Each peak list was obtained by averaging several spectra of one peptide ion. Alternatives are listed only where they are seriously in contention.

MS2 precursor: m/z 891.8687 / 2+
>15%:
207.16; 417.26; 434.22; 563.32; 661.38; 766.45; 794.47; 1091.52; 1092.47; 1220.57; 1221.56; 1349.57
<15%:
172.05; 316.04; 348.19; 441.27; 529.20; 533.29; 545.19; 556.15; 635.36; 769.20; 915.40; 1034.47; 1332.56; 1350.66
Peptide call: YAQAEEGEEDDEIER
Assignment confidence: high
Modified residues: none; Formula: C72H107N19O34; Explained intensity: 82%; Order not fixed by the main ion series: Y1-A4, E8-D10, D11-R15
What each peak is: 207.16 [a2], 417.26 [y3 or b4-NH3], 434.22 [b4], 529.20 [y4-NH3], 545.19 [b5-H2O], 563.32 [b5], 661.38 [y5], 1034.47 [y8], 1091.52 [y9], 1092.47 [y9 13C], 1220.57 [y10], 1221.56 [y10 13C], 1332.56 [y11-NH3], 1349.57 [y11], 1350.66 [y11 13C]

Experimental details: Source organism: Zea mays. The technique used to fragment the peptides was HCD. Fragments were measured at unit resolution, so match them within 0.5 m/z.